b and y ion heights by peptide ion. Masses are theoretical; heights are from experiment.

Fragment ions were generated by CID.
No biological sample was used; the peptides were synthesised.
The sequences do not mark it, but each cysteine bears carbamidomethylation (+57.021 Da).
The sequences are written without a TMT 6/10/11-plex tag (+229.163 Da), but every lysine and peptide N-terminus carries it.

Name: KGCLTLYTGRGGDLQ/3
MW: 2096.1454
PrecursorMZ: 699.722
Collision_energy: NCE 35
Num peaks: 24
294.2177 13 b1^2
402.7437 40 b3^2
432.2089 20 y4
459.2858 20 b4^2
489.2303 13 y5
509.8096 100 b5^2
566.3516 87 b6^2
587.4281 27 b1
590.8015 13 y11^2
644.4496 20 b2
645.3315 33 y6
647.3435 40 y12^2
755.8696 13 y14^2
803.4006 53 y8
804.4802 40 b3
804.9684 13 b10^2
833.4792 13 b11^2
861.9899 27 b12^2
917.5643 40 b4
919.5034 67 b13^2
966.4639 40 y9
976.0454 53 b14^2
1079.5480 20 y10
1180.5957 13 y11

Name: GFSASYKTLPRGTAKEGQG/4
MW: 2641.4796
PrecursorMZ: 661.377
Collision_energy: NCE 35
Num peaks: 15
556.3276 33 b11^3
592.3292 33 b4
600.3448 67 b7^2
601.0281 33 y13^3
615.3436 50 y10^2
650.8687 100 b8^2
679.3613 17 b5
684.3932 17 y15^3
707.4108 50 b9^2
708.0722 50 y16^3
722.4095 33 y12^2
737.0829 33 y17^3
747.4199 17 y5
818.4570 33 y6
976.5261 33 y8

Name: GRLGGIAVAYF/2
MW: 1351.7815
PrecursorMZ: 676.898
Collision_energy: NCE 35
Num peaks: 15
329.1496 9 y2
335.7135 1 b5^2
392.2556 3 b6^2
427.7741 18 b7^2
443.2928 2 b2
477.3083 44 b8^2
499.2551 13 y4
512.8269 100 b9^2
594.3585 78 b10^2
613.3983 1 b4
783.5038 4 b6
854.5410 10 b7
953.6094 15 b8
1024.6465 30 b9
1187.7098 3 b10

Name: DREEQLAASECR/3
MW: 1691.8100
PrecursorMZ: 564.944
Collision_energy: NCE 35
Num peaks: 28
175.1190 4 y1
251.1528 5 b2^2
276.1158 2 y4^2
315.6741 8 b3^2
335.1496 46 y2
345.1971 7 b1
380.1954 40 b4^2
444.2246 24 b5^2
464.1922 5 y3
501.2982 28 b2
532.2455 2 y9^2
536.2852 47 b7^2
551.2242 24 y4
571.8038 22 b8^2
615.3198 16 b9^2
622.2614 33 y5
674.8173 15 y11^2
679.8411 100 b10^2
693.2985 37 y6
759.3834 6 b4
759.8564 19 b11^2
806.3825 12 y7
887.4420 3 b5
934.4411 8 y8
1000.5261 2 b6
1063.4836 3 y9
1071.5632 1 b7
1142.6003 1 b8

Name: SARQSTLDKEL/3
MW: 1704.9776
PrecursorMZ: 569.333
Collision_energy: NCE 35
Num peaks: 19
272.6739 7 b3^2
336.7032 1 b4^2
380.2192 2 b5^2
388.2393 2 b2
430.7430 2 b6^2
474.2842 1 y6^2
487.2850 7 b7^2
517.8002 2 y7^2
544.7985 100 b8^2
618.4024 42 y3
695.3986 4 y10^2
723.4275 1 b9^2
733.4293 12 y4
759.4311 1 b5
846.5134 7 y5
947.5611 2 y6
1034.5931 2 y7
1088.5897 3 b8
1162.6517 1 y8

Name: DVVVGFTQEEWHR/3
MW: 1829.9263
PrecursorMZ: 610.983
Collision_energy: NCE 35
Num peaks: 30
175.1190 5 y1
249.6322 4 y3^2
312.1779 18 y2
314.1535 2 y4^2
345.1971 4 b1
378.6748 6 y5^2
442.7041 9 y6^2
444.2656 11 b2
493.2279 33 y7^2
498.2572 44 y3
543.3340 65 b3
566.7621 18 y8^2
595.2729 49 y9^2
627.2997 39 y4
642.4024 61 b4
644.8071 4 y10^2
699.4238 100 b5
743.8755 1 y12^2
756.3423 62 y5
828.9146 32 b12^2
846.4922 57 b6
884.4009 39 y6
947.5400 17 b7
985.4486 29 y7
1075.5985 4 b8
1132.5171 3 y8
1189.5385 6 y9
1204.6411 2 b9
1333.6837 6 b10
1519.7631 3 b11